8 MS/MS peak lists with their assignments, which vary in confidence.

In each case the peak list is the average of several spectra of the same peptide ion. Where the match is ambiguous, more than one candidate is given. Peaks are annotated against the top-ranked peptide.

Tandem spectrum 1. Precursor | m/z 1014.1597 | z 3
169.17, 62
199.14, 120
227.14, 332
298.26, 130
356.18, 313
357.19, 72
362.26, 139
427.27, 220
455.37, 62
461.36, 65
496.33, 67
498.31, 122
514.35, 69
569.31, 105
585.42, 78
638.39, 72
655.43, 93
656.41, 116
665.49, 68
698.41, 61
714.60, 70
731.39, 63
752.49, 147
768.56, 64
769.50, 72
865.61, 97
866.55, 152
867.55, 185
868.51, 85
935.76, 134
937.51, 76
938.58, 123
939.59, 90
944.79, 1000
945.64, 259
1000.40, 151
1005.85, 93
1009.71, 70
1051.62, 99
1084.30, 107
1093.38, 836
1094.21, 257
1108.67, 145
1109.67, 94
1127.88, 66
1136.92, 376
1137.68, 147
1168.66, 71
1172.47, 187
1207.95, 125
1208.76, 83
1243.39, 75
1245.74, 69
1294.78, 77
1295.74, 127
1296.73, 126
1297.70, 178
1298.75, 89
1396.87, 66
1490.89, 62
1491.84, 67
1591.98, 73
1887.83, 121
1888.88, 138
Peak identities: [(362.26, "y4"), (461.36, "y5 +V"), (665.49, "y7 +GF"), (752.49, "y8 +S"), (865.61, "y9 +L"), (1051.62, "y10 +W"), (1108.67, "y11 +G"), (1245.74, "y12 +H"), (1490.89, "y15 +GTS"), (1591.98, "y16 +T"), (867.55, "y18^2 +AA"), (944.79, "y20^2 +PG"), (1093.38, "y23^2 +PAE"), (1136.92, "y24^2 +S"), (1172.47, "y25^2 +A"), (1207.95, "y26^2 +A"), (1243.39, "y27^2 +A"), (298.26, "b3 +LSP"), (427.27, "b4 +E"), (698.41, "b7 +EAA"), (769.50, "b8 +A"), (935.76, "y20-H2O^2"), (1084.30, "y23-H2O^2"), (1109.67, "y11+i"), (1491.84, "y15+i")]
Likeliest peptide: LSPEEAAASPAEPGAATGTSHGWLSGFVSGAK
Probability: 0.99

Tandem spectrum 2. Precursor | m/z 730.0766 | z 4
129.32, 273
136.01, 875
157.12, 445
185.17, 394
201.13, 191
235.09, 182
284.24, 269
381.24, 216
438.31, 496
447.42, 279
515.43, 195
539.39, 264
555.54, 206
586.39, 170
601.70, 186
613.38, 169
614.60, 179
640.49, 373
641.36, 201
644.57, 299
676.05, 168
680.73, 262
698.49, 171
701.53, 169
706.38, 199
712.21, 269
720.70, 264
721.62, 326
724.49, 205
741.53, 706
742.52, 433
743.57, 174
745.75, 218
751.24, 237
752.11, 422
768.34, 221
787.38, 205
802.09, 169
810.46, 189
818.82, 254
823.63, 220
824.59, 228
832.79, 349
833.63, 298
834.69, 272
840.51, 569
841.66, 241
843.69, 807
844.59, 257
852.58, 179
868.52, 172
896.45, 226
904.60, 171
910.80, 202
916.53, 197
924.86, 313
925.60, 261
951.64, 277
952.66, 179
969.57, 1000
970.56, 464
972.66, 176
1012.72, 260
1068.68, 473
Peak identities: [(284.24, "y2 +HK"), (381.24, "y3 +P"), (438.31, "y4 +G"), (539.39, "y5 +T"), (640.49, "y6 +T"), (741.53, "y7 +T"), (840.51, "y8 +V"), (969.57, "y9 +E"), (1068.68, "y10 +V"), (768.34, "y19^3"), (185.17, "b2 +LA"), (868.52, "b9"), (706.38, "b13^2"), (843.69, "b15^2 +C[Carbamidomethyl]N[Deamidated]"), (925.60, "b16^2 +Y"), (916.53, "b16-H2O^2"), (157.12, "a2"), (136.01, "immonium Y"), (641.36, "y6+i"), (742.52, "y7+i"), (841.66, "y8+i"), (970.56, "y9+i")]
Likeliest peptide: LATDGTGDHHGWYC[Carbamidomethyl]N[Deamidated]YVEVTTTGPHK
Probability: 0.99

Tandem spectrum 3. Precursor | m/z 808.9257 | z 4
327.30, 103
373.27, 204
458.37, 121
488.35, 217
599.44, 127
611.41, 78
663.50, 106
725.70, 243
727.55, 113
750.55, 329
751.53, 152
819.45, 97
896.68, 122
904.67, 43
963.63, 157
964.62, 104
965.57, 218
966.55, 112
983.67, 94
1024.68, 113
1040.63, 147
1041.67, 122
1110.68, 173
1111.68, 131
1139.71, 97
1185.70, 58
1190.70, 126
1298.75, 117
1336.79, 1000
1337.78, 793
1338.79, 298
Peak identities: [(663.50, "y5"), (750.55, "y6 +S"), (963.63, "y8 +NV"), (1110.68, "y9 +F"), (1336.79, "y11 +PE"), (725.70, "y12^2 +I"), (373.27, "b4"), (599.44, "b6 +LL"), (727.55, "b7 +K"), (1040.63, "b10 +PDT"), (1139.71, "b11 +V"), (611.41, "y10-H2O^2"), (458.37, "a5"), (751.53, "y6+i"), (964.62, "y8+i"), (1041.67, "b10+i"), (1111.68, "y9+i"), (1337.78, "y11+i")]
Likeliest peptide: MLAGLLKPDTVEGTDIEIPEFNVSYKPQK
Probability: 0.90

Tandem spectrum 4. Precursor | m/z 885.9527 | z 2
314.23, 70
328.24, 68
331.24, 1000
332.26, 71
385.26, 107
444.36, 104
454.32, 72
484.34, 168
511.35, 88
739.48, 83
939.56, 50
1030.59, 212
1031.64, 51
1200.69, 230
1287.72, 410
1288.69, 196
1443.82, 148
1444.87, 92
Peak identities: [(331.24, "y3 +PSK"), (444.36, "y4 +I"), (1030.59, "y11"), (1200.69, "y13 +GL"), (1287.72, "y14 +S"), (1443.82, "y16 +GV"), (328.24, "b4"), (385.26, "b5 +G"), (484.34, "b6 +V"), (314.23, "y3-NH3"), (1031.64, "y11+i"), (1288.69, "y14+i"), (1444.87, "y16+i")]
Likeliest peptide: NAAAGVSGLNAGN[Deamidated]AASIPSK
Probability: 0.45
Lower-ranked matches: NAAAGVSGLN[Deamidated]AGNAASIPSK - 0.45

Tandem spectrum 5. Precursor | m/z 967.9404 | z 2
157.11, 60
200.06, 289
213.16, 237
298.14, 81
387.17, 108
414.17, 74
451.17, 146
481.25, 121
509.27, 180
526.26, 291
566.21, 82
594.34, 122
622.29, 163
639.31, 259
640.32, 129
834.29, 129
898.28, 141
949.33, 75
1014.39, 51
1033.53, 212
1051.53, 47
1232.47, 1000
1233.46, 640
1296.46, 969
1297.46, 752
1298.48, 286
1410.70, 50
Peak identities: [(451.17, "y3 +EM[Oxidation]R"), (566.21, "y4 +D"), (898.28, "y7 +C[Carbamidomethyl]TA"), (1296.46, "y10 +PWD"), (213.16, "b2 +LV"), (526.26, "b5 +AQN"), (639.31, "b6 +I"), (157.11, "y1-H2O"), (509.27, "b5-NH3"), (622.29, "b6-NH3"), (640.32, "b6+i"), (1297.46, "y10+i")]
Likeliest peptide: LVAQNIPWDC[Carbamidomethyl]TADEM[Oxidation]R
Probability: 0.90

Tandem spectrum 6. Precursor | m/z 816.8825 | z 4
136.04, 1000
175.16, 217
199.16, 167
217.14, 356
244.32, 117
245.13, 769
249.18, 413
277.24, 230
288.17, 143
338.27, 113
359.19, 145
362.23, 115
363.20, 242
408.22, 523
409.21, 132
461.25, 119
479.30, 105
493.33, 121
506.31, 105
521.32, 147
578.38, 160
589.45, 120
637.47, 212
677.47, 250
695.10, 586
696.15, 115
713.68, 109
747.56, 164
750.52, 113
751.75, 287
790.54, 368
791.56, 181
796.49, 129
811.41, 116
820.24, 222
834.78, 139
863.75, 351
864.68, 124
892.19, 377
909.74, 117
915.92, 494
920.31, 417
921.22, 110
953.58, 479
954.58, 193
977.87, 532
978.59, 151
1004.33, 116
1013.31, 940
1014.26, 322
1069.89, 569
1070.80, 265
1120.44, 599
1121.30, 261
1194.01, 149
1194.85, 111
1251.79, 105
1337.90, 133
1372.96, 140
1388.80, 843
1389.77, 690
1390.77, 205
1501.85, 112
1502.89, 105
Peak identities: [(175.16, "y1 +R"), (578.38, "y5"), (677.47, "y6 +V"), (790.54, "y7 +I"), (953.58, "y8 +Y"), (589.45, "y10^2 +SH"), (1388.80, "y12 +PN"), (695.10, "y12^2"), (1501.85, "y13 +L"), (751.75, "y13^2"), (820.24, "y14^2 +H"), (863.75, "y15^2 +S"), (920.31, "y16^2 +L"), (977.87, "y17^2 +D"), (1013.31, "y18^2 +A"), (1069.89, "y19^2 +L"), (1120.44, "y20^2 +T"), (1194.01, "y21^2 +F"), (796.49, "y21^3"), (834.78, "y22^3 +D"), (892.19, "y24^3 +GD"), (1372.96, "y25^2 +A"), (915.92, "y25^3"), (245.13, "b2 +N[Deamidated]E"), (408.22, "b3 +Y"), (521.32, "b4 +L"), (359.19, "y3-H2O"), (1004.33, "y18-H2O^2"), (978.59, "b18-H2O^2"), (217.14, "a2"), (493.33, "a4"), (136.04, "immonium Y"), (409.21, "b3+i"), (791.56, "y7+i"), (954.58, "y8+i"), (1389.77, "y12+i"), (1502.89, "y13+i")]
Likeliest peptide: N[Deamidated]EYLAGDDFTLADLSHLPNSHYIVNSSDR
Probability: 0.80
Lower-ranked matches: NEYLAGDDFTLADLSHLPN[Deamidated]SHYIVNSSDR - 0.15

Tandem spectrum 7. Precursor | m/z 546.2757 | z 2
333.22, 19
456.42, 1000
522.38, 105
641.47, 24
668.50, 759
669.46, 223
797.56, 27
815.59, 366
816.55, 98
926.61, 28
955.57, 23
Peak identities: [(456.42, "y4"), (668.50, "y6 +PD"), (815.59, "y7 +F"), (797.56, "y7-H2O"), (926.61, "y8-H2O"), (669.46, "y6+i"), (816.55, "y7+i")]
Likeliest peptide: M[Oxidation]EFPDPVIK
Probability: 0.90

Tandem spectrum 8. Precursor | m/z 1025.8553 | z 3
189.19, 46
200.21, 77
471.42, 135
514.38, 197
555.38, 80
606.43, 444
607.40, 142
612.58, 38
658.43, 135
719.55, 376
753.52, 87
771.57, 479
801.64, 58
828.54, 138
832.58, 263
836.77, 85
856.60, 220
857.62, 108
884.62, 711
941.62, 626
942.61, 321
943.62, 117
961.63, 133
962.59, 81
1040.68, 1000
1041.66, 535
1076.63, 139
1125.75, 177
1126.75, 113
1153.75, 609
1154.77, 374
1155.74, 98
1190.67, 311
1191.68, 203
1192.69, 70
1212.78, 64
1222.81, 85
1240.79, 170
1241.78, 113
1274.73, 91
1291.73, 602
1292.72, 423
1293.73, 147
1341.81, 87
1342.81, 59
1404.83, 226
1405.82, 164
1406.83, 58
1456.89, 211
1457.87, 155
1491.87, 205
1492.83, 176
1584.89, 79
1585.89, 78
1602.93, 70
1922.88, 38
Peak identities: [(606.43, "y5"), (719.55, "y6 +L"), (832.58, "y7 +L"), (961.63, "y8 +E"), (1190.67, "y10 +DN"), (1291.73, "y11 +T"), (1404.83, "y12 +L"), (1491.87, "y13 +S"), (1922.88, "y17"), (200.21, "b3^2 +LRE"), (514.38, "b4 +D"), (658.43, "b6 +GS"), (771.57, "b7 +L"), (884.62, "b8 +I"), (941.62, "b9 +G"), (471.42, "b9^2"), (1040.68, "b10 +V"), (1153.75, "b11 +L"), (1240.79, "b12 +S"), (1341.81, "b13 +T"), (1456.89, "b14 +D"), (1584.89, "b15 +Q"), (836.77, "b16^2 +S"), (1274.73, "y11-NH3"), (1602.93, "y14-NH3"), (801.64, "y14-H2O^2"), (753.52, "b7-H2O"), (1222.81, "b12-H2O"), (856.60, "a8"), (1125.75, "a11"), (1212.78, "a12"), (607.40, "y5+i"), (942.61, "b9+i"), (962.59, "y8+i"), (1041.66, "b10+i"), (1154.77, "b11+i"), (1191.68, "y10+i"), (1241.78, "b12+i"), (1292.72, "y11+i"), (1342.81, "b13+i"), (1405.82, "y12+i"), (1457.87, "b14+i"), (1492.83, "y13+i"), (1585.89, "b15+i")]
Likeliest peptide: LREDGSLIGVLSTDQSLTDNELLEMAQK
Probability: 0.99

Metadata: Sample source (organism): Zea mays. Method used for fragmentation: HCD. Fragments were measured at unit resolution, so match them within 0.5 m/z.